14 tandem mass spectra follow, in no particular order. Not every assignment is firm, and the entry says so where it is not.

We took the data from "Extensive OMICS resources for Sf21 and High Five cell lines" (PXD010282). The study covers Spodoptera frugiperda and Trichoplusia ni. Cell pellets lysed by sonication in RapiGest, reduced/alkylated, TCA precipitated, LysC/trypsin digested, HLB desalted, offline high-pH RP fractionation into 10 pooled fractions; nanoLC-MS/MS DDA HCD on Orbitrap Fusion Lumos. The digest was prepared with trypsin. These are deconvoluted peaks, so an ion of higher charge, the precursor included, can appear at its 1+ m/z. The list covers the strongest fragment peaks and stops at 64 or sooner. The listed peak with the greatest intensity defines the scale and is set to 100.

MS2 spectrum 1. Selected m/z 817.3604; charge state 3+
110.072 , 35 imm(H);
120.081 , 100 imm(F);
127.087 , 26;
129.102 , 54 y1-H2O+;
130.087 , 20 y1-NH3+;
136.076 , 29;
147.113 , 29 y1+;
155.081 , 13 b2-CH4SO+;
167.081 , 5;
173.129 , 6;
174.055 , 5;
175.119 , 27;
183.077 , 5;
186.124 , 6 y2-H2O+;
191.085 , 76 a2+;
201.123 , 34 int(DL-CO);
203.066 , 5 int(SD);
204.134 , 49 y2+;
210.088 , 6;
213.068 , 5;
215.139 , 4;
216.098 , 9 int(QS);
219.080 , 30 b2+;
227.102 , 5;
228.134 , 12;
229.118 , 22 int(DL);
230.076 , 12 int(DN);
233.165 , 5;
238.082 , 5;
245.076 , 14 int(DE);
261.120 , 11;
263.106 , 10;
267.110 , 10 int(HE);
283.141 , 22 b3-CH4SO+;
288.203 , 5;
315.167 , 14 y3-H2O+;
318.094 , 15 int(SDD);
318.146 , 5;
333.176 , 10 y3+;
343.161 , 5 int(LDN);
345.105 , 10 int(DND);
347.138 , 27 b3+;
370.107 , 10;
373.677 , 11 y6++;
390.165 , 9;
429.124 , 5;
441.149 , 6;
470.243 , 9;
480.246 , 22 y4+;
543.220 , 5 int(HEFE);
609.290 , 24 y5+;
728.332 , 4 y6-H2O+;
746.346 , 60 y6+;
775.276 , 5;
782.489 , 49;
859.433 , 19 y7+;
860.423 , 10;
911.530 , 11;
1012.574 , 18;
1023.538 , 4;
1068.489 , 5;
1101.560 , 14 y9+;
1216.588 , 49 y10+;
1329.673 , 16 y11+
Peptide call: M(ox)AQSDDLDNDIDELLHEFEGK
Confidence in the match: 0.99

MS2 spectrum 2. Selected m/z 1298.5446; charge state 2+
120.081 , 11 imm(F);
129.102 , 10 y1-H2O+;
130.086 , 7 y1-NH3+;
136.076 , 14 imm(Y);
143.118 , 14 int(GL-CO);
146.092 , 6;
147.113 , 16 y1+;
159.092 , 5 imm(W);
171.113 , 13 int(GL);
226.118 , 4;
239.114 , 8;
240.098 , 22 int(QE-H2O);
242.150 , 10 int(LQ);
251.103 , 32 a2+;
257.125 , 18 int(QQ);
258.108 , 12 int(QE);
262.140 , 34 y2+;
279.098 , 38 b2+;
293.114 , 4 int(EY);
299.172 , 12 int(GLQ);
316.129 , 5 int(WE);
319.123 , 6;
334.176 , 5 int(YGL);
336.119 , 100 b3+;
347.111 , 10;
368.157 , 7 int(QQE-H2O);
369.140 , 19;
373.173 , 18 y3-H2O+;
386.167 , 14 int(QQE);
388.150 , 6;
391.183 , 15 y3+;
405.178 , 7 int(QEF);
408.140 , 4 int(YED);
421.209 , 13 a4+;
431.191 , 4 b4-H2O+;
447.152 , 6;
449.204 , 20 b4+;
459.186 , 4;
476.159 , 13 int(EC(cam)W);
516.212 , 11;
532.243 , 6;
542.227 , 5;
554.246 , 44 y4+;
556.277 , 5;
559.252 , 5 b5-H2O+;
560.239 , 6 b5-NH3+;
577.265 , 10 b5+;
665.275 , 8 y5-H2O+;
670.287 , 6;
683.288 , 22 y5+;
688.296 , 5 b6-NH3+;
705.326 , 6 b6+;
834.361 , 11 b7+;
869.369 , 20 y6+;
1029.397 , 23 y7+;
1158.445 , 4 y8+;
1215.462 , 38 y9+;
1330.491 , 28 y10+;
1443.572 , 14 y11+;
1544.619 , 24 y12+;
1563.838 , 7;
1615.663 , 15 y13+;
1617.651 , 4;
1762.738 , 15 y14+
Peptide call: DYGLQQEFATLDGEC(cam)WEYEDK
Confidence in the match: 0.99

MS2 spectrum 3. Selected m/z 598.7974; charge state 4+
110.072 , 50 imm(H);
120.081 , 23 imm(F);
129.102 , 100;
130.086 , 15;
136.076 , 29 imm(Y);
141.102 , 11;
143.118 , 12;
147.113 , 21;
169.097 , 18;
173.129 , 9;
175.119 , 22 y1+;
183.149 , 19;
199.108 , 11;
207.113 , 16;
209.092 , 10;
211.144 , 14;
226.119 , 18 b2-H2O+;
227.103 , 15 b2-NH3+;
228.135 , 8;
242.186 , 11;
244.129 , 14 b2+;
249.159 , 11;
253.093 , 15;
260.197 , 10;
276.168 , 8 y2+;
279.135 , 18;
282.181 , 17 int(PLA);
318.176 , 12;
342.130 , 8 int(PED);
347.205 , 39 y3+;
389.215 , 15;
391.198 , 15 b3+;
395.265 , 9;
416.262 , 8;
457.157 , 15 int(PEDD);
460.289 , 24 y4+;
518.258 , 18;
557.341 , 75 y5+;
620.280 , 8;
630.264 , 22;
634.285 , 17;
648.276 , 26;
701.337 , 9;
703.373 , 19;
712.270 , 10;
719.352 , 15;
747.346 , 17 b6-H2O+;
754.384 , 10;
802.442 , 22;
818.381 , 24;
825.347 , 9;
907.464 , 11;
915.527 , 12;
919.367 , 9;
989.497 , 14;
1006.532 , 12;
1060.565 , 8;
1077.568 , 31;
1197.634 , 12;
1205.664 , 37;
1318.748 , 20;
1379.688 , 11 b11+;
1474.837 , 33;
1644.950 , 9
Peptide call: DKFPNYLHHVQPEDDPLATR
Confidence in the match: 0.90

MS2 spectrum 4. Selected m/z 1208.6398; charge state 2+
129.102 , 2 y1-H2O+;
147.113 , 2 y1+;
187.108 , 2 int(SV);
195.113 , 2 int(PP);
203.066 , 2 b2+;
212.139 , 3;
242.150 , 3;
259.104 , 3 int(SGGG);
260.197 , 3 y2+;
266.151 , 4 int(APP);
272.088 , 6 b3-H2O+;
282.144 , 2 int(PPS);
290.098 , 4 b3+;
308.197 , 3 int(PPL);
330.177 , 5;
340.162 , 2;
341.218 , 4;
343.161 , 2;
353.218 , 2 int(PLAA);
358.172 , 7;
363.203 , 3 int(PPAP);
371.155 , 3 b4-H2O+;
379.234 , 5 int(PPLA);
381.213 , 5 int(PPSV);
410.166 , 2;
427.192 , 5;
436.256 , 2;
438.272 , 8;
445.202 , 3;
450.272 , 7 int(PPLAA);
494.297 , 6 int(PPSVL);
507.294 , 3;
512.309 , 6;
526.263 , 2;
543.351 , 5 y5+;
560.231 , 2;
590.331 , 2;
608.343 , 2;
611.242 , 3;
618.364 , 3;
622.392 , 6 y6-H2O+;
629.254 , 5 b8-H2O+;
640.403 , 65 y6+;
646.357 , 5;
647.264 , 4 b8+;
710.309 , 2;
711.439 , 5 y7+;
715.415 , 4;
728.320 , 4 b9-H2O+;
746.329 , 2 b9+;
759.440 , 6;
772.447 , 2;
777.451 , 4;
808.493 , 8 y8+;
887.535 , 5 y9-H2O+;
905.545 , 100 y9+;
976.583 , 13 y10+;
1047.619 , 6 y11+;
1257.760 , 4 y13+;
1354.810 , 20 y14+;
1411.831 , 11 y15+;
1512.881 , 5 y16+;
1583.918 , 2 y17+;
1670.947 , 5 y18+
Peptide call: SDSVSGGGVSATGPPLAAPPAPPSVLK
Confidence in the match: 0.99

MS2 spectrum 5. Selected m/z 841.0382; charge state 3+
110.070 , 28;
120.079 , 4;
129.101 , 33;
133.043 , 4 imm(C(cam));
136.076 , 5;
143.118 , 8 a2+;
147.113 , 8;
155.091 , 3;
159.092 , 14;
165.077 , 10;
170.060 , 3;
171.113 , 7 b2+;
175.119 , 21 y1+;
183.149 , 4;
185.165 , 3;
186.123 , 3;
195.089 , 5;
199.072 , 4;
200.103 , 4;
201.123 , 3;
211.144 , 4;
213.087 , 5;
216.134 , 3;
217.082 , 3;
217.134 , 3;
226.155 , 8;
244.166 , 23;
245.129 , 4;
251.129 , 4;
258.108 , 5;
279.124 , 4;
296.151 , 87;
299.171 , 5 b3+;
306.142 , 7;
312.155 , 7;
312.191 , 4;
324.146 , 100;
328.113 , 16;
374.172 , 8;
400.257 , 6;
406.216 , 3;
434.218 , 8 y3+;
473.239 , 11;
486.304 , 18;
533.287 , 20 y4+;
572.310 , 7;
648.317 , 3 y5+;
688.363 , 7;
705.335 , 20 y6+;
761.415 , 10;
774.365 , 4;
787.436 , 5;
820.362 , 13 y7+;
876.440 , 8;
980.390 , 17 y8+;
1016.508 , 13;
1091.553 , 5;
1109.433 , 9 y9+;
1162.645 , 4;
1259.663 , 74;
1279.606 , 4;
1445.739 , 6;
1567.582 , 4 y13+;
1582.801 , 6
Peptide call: VAQESKPLTPDDMEC(cam)DGDVC(cam)VR
Confidence in the match: 0.99

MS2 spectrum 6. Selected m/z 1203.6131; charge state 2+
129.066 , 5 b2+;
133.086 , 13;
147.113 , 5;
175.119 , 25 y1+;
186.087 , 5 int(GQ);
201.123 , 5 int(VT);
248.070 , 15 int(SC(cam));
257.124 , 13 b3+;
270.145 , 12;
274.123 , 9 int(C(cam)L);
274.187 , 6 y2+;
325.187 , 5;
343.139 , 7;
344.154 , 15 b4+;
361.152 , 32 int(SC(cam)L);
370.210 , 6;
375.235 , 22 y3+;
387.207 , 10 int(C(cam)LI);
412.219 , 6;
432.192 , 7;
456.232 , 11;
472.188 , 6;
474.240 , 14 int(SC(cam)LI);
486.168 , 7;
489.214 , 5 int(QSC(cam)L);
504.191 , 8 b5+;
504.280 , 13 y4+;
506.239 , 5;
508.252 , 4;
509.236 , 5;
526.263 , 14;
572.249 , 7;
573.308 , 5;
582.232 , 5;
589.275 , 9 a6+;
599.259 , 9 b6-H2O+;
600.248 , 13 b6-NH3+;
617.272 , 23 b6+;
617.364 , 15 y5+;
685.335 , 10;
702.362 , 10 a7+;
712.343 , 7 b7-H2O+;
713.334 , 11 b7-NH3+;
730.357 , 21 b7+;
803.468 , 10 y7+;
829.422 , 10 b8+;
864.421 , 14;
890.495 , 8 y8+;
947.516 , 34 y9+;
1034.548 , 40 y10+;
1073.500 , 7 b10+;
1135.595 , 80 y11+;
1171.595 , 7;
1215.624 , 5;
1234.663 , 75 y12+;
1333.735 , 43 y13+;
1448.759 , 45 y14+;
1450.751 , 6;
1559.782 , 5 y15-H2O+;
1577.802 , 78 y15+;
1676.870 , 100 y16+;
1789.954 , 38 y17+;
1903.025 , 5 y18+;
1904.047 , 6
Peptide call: AGQSC(cam)LIVEDVVTSGSSVLETVR
Confidence in the match: 0.99

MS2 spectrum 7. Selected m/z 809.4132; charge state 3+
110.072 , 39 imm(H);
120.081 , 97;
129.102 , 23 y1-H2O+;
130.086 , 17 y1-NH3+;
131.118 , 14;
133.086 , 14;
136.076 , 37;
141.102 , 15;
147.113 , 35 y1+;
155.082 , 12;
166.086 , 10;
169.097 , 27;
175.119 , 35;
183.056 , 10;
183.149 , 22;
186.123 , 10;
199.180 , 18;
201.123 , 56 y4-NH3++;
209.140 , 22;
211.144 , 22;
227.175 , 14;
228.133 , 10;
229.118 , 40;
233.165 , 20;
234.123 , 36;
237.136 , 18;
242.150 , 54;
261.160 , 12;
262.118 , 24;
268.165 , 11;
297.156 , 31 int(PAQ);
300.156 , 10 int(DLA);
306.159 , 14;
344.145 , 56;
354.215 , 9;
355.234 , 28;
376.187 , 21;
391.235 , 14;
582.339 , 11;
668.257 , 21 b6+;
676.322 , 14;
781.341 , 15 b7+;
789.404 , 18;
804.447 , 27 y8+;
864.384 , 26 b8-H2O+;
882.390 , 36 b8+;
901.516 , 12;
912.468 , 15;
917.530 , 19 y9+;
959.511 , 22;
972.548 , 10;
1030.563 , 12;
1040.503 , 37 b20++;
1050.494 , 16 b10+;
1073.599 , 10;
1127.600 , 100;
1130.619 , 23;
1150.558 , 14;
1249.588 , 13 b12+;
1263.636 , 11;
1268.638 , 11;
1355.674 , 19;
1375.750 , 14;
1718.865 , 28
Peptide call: HADDTQLTPAQAM(ox)LISDLAATVK
Confidence in the match: 0.90

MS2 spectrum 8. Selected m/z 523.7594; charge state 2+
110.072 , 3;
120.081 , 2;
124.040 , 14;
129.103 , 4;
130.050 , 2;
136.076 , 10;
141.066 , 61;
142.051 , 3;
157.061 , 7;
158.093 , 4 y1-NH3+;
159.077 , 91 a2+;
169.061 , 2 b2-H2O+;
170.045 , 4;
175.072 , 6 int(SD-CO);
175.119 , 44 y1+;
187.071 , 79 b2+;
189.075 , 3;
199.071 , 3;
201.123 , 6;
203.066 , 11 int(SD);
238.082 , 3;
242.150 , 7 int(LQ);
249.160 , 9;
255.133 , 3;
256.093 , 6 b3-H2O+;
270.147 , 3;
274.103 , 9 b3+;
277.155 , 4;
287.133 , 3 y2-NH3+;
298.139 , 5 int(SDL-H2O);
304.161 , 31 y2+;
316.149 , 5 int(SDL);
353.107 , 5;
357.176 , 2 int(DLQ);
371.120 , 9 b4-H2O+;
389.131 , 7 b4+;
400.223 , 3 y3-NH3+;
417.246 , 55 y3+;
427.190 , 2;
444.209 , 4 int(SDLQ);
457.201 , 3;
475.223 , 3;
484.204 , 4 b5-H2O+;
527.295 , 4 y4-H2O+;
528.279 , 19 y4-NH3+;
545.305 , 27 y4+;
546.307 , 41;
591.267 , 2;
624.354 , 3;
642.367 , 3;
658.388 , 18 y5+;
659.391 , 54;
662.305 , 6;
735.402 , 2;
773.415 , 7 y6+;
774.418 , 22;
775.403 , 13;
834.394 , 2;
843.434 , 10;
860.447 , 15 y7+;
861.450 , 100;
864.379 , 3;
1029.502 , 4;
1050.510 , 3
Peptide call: GESDLQLER
Confidence in the match: 0.99

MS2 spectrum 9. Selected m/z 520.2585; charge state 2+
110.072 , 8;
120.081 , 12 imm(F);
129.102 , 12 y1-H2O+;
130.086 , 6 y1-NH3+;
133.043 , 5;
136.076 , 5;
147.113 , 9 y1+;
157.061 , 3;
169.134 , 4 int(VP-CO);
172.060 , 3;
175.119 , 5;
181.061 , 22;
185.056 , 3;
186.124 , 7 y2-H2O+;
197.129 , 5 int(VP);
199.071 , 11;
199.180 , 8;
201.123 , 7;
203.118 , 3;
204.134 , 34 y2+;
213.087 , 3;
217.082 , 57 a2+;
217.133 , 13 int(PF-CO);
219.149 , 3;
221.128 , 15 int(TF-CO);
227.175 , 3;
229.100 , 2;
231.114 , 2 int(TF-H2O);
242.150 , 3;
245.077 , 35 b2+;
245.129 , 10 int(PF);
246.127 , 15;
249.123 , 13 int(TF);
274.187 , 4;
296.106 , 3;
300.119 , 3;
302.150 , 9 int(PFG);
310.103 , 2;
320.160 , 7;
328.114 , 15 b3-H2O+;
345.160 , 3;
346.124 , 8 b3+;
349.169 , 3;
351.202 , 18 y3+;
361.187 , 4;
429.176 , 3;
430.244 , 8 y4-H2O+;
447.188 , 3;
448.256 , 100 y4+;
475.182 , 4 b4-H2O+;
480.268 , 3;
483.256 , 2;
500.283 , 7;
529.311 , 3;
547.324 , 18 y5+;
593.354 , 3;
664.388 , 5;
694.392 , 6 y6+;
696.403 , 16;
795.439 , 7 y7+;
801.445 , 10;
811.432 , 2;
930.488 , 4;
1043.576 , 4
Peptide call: DETFVPFGK
Confidence in the match: 0.99

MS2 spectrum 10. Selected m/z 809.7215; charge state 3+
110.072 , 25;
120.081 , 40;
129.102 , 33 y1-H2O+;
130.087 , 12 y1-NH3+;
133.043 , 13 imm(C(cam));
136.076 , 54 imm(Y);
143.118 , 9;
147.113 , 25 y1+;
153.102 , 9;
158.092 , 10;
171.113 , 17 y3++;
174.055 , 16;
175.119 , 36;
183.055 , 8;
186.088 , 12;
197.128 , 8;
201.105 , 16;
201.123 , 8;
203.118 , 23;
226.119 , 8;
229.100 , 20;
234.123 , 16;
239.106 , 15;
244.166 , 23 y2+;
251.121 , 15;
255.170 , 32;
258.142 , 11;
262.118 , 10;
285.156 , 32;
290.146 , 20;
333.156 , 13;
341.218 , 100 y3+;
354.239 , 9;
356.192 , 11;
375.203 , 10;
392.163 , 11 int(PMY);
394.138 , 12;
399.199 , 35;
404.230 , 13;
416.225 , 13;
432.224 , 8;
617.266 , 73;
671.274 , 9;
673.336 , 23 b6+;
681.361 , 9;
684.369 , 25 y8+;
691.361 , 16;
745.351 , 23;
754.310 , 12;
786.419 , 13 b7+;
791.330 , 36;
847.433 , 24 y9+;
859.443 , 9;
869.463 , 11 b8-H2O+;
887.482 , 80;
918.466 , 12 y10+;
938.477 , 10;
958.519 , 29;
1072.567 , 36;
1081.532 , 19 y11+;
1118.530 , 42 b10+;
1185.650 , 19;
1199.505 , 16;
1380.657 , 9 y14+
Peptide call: KGEVC(cam)VLTC(cam)APMYAYGAAGSPPK
Confidence in the match: 0.99

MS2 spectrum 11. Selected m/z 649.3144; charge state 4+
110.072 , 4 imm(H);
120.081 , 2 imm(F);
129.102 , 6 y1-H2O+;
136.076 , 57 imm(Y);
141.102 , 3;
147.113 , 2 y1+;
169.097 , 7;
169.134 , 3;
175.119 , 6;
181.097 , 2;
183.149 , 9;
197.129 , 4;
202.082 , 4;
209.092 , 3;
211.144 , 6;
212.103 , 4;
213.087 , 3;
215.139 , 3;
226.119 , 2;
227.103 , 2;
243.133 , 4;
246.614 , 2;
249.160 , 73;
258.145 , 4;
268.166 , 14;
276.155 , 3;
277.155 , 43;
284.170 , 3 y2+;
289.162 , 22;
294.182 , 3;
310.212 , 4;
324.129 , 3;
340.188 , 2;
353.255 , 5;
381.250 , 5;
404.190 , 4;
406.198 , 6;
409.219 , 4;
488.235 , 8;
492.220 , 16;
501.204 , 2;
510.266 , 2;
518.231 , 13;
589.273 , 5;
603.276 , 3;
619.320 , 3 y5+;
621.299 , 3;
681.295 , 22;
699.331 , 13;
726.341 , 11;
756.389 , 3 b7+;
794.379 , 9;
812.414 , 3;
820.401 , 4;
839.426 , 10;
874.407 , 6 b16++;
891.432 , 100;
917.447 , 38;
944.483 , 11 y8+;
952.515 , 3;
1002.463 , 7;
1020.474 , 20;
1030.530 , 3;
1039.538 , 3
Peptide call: SSNKPELYSTNSNVEPDISTFHK
Confidence in the match: 0.90

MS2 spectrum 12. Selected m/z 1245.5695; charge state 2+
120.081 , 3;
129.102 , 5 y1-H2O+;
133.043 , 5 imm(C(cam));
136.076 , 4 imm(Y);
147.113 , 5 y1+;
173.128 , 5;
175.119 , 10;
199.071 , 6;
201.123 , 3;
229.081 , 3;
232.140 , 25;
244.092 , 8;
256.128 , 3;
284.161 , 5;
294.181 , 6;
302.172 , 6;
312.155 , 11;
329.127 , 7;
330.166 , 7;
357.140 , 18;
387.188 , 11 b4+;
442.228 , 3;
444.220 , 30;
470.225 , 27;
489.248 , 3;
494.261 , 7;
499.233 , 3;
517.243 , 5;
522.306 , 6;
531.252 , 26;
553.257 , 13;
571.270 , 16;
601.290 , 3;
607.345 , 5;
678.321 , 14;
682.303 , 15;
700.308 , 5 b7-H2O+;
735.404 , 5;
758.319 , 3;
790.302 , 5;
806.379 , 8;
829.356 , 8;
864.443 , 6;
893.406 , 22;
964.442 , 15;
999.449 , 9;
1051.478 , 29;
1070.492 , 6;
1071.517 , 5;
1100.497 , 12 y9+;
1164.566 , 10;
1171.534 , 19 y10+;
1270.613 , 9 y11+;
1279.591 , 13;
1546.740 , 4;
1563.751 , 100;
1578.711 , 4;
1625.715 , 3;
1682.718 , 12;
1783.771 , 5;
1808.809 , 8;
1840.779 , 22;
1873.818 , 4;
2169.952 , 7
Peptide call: TGVEMEALTGC(cam)AVAALALYDM(ox)C(cam)K
Confidence in the match: 0.60
Competing matches: C(cam)QESAITTNSQSIDEC(cam)MIKFK (0.10)
Different peptides fit this precursor.

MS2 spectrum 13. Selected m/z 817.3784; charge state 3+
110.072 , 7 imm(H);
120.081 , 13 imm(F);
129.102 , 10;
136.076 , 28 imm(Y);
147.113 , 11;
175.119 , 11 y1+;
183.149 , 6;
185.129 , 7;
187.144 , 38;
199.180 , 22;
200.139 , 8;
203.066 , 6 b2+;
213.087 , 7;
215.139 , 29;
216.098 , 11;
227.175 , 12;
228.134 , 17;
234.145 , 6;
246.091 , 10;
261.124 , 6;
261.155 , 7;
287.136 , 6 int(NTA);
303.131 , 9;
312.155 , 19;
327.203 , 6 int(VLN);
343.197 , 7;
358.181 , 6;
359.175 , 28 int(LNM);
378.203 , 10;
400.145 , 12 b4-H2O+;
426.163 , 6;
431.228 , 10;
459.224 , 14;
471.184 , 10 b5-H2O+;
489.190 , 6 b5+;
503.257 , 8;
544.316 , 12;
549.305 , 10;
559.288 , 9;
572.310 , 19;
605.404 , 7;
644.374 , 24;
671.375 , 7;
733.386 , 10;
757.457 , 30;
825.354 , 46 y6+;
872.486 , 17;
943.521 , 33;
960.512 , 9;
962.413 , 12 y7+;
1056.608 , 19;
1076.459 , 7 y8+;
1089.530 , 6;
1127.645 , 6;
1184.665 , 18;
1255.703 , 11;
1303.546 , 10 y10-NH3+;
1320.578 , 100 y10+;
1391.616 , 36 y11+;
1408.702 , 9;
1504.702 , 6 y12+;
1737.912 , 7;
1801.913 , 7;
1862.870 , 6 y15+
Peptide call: SDNTAVLNMLAPFNHPETYC(cam)R
Confidence in the match: 0.99

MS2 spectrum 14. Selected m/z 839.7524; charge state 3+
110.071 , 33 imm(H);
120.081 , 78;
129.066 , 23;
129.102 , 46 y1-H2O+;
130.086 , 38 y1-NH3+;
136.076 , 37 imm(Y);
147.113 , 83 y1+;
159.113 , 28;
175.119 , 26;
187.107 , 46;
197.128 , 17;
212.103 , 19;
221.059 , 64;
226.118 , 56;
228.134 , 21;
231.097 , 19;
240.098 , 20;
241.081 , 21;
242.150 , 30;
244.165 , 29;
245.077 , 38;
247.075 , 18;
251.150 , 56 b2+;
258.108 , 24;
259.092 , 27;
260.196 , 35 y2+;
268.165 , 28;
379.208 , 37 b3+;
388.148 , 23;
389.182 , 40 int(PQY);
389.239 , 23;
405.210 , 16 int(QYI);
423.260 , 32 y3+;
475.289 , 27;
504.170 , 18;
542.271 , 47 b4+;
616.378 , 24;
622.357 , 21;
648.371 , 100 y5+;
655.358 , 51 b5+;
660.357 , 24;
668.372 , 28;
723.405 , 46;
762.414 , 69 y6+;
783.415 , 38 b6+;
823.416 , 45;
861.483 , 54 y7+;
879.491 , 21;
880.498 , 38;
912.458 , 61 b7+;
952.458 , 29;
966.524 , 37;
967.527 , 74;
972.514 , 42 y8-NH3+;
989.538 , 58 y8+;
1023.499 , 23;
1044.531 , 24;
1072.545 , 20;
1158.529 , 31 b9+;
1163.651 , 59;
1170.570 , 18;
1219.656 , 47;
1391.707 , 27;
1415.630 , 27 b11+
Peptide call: LHQYIQEMDEQIQVNPQYIK
Confidence in the match: 0.99